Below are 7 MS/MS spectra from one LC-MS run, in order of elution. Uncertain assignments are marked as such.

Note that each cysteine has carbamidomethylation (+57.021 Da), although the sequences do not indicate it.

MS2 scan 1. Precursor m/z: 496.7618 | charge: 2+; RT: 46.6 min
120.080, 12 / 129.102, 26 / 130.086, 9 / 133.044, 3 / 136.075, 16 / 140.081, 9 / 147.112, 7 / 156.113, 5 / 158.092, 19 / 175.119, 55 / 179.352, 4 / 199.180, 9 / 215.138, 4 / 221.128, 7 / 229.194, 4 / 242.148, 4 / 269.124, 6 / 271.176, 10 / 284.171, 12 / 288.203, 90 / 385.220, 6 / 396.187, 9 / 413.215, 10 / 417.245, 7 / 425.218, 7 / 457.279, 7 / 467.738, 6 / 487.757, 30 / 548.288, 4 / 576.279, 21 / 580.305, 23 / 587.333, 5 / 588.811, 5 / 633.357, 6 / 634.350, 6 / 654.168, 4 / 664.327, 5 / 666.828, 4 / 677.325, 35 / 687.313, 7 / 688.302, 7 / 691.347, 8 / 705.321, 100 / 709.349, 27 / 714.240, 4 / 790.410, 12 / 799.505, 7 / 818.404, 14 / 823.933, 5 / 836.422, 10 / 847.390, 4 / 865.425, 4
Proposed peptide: [+27.9949]-VREYELR (confidence 85%)
Modified residues: formylation on the N-terminus
Matched intensity: 72%
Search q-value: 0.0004
Precursor neutral mass: 991.509 Da
Marked peaks: y1 175.119 | y2 288.203 | y3 417.245 | y4 580.305 | y5 709.349 | b2 284.171 | b3 413.215 | b4 576.279 | b5 705.321 | b6 818.404 | y1-NH3 158.092 | y2-NH3 271.176 | y5-H2O 691.347 | b3-NH3 396.187 | b5-H2O 687.313 | b5-NH3 688.302 | a3 385.220 | a5 677.325 | a6 790.410 | p-H2O^2 487.757 | immonium Y 136.075

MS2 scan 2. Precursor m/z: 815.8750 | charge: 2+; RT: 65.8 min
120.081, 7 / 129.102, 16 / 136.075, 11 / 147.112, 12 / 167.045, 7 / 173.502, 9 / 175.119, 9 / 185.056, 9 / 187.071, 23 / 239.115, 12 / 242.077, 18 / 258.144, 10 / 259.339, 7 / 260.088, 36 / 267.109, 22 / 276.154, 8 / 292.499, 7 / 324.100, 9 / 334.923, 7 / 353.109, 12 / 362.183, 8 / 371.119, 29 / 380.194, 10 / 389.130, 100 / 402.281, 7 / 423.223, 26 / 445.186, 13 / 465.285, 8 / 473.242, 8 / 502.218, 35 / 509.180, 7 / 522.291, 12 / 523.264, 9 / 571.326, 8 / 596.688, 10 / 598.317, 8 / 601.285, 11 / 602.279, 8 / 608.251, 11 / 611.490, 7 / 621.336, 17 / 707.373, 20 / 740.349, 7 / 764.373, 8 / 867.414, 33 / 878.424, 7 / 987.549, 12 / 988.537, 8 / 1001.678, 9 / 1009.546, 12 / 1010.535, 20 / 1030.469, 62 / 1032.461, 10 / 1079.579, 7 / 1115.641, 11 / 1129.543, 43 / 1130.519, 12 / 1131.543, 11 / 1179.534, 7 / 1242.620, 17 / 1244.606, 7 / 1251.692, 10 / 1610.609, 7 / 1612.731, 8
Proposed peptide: [+27.9949]-SSGEIVYCGQVFEK (confidence 85%)
Modified residues: formylation on the N-terminus
Matched intensity: 59%
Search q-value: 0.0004
Precursor neutral mass: 1629.735 Da
Marked peaks: y1 147.112 | y2 276.154 | y3 423.223 | y4 522.291 | y6 707.373 | y7 867.414 | y8 1030.469 | y9 1129.543 | y10 1242.620 | b3 260.088 | b4 389.130 | b5 502.218 | b6 601.285 | y1-H2O 129.102 | y2-H2O 258.144 | b2-H2O 185.056 | b3-H2O 242.077 | b4-H2O 371.119 | int(GE) 187.071 | int(YC) 324.100 | int(CGQV) 445.186 | int(YCGQ) 509.180 | immonium F 120.081 | immonium Y 136.075

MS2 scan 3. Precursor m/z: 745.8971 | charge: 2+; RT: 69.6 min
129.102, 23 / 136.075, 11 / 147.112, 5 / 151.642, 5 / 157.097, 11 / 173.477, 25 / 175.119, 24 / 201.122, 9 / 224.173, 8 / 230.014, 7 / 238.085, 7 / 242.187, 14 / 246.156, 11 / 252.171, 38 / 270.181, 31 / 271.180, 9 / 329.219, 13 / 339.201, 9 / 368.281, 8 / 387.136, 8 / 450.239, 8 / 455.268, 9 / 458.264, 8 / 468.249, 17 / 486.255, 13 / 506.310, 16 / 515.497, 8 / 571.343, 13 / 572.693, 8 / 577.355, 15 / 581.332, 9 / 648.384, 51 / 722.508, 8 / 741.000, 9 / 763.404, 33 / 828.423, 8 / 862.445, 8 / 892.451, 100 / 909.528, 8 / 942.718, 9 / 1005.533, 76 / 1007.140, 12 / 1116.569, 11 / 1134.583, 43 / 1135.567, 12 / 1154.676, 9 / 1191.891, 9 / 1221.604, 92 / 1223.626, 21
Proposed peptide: [+27.9949]-KISEIEDAAFLAR (confidence 80%) or K[+27.9949]ISEIEDAAFLAR (confidence 10%)
The doubt is over which residue is modified.
Precursor neutral mass: 1489.780 Da
Marked peaks for the first candidate: y1 175.119 | y2 246.156 | y4 506.310 | y6 648.384 | y7 763.404 | y8 892.451 | y9 1005.533 | y10 1134.583 | y11 1221.604 | b1 157.097 | b2 270.181 | b4 486.255 | y10-H2O 1116.569 | b2-H2O 252.171 | b3-H2O 339.201 | b4-H2O 468.249 | b5-H2O 581.332 | a1 129.102 | a2 242.187 | a3 329.219 | a4 458.264 | int(IS) 201.122

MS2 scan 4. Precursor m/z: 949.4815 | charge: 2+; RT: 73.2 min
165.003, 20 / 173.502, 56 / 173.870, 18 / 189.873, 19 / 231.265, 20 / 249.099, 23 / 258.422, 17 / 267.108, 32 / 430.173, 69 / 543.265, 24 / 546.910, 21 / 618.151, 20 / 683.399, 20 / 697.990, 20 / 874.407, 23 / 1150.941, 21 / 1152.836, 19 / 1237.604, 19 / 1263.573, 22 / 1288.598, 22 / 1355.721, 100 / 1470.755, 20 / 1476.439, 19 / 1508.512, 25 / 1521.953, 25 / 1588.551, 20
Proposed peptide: [+27.9949]-HTYLPLEVCNIVAGQR (confidence 30%) or HT[+27.9949]YLPLEVCNIVAGQR (confidence 10%)
The doubt is over which residue is modified.
Precursor neutral mass: 1896.948 Da
Marked peaks for the first candidate: y12 1355.721 | b2 267.108 | b3 430.173 | b4 543.265 | b2-H2O 249.099

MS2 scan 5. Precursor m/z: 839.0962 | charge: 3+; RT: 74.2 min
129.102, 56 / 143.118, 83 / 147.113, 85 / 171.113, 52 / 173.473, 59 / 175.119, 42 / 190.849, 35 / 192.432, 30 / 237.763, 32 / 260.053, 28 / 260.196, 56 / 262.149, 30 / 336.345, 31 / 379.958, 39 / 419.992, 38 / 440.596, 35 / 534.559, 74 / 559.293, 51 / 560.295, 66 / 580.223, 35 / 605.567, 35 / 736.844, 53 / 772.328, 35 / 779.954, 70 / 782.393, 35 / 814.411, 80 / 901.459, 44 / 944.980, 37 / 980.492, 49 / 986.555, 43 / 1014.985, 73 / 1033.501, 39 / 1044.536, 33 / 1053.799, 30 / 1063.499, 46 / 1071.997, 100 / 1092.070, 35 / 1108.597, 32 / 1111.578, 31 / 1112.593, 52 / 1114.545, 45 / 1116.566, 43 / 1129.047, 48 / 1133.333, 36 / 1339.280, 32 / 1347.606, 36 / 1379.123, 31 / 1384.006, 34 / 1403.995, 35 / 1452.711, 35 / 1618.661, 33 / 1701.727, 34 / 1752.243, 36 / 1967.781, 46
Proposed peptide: GIEGAQASPLVPGAGEIINTDNIIK plus a calcium ion in place of two protons (+37.947 Da), site not determined (confidence 40%)
Precursor neutral mass: 2514.267 Da
Marked peaks: y1 147.113 | y2 260.196 | y17^2 901.459 | y18^2 944.980 | y19^2 980.492 | y20^2 1044.536 | y23^3 782.393 | b2 171.113 | y1-H2O 129.102 | a2 143.118

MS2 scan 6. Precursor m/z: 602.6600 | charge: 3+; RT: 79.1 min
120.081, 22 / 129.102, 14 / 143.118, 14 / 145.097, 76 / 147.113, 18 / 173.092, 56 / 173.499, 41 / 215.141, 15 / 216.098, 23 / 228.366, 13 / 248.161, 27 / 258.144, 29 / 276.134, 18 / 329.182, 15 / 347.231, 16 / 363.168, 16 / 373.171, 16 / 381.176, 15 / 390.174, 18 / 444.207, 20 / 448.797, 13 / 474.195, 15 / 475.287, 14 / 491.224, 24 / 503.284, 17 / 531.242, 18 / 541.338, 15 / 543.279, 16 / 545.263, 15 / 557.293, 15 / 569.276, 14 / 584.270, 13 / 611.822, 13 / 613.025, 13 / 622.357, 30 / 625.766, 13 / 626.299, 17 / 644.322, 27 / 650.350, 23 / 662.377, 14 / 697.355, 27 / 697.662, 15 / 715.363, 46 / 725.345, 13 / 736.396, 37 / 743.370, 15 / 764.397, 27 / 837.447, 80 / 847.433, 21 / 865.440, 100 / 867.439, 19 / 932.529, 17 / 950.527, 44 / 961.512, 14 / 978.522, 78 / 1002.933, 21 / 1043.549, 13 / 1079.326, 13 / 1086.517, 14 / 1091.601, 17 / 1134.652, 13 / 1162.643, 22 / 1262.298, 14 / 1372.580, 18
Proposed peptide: TAVDSGIALLT[+27.9949]NFQVTK (confidence 85%)
Modified residues: formylation on T11
Matched intensity: 51%
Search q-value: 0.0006
Precursor neutral mass: 1804.958 Da
Marked peaks: y1 147.113 | y2 248.161 | y3 347.231 | y4 475.287 | y5 622.357 | y6 736.396 | y7 865.440 | y8 978.522 | y9 1091.601 | y10 1162.643 | b2 173.092 | b6 531.242 | b7 644.322 | b8 715.363 | y1-H2O 129.102 | y7-H2O 847.433 | y8-NH3 961.512 | b8-H2O 697.355 | a2 145.097 | int(SGI) 258.144 | int(FQ) 276.134 | int(QVT) 329.182 | int(AVDS) 373.171 | int(NFQ) 390.174 | immonium F 120.081

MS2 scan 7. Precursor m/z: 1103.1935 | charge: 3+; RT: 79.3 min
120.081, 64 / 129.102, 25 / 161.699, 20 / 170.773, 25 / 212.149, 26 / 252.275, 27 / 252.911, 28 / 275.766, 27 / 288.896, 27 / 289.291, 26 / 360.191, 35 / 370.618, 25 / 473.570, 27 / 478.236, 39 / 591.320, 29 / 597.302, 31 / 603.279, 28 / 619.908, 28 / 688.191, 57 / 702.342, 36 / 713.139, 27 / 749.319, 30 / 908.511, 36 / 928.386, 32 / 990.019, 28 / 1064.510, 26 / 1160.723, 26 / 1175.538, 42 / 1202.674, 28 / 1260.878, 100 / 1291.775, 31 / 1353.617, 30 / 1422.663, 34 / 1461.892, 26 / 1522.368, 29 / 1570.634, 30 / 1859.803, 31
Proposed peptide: [+27.9949]-ALFQDVQKPSQDEWGKTQEAMEAALAMEK (confidence 35%)
Precursor neutral mass: 3306.559 Da
Marked peaks: y4 478.236 | y5 591.320 | y10 1064.510 | y13 1422.663 | y21^2 1175.538 | b3 360.191 | b5 603.279 | b6 702.342 | y1-H2O 129.102 | immonium F 120.081

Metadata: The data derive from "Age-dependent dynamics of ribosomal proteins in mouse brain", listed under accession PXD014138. The sample originates from Mus musculus. Digest: trypsin. Acquisition instrument: Orbitrap Fusion.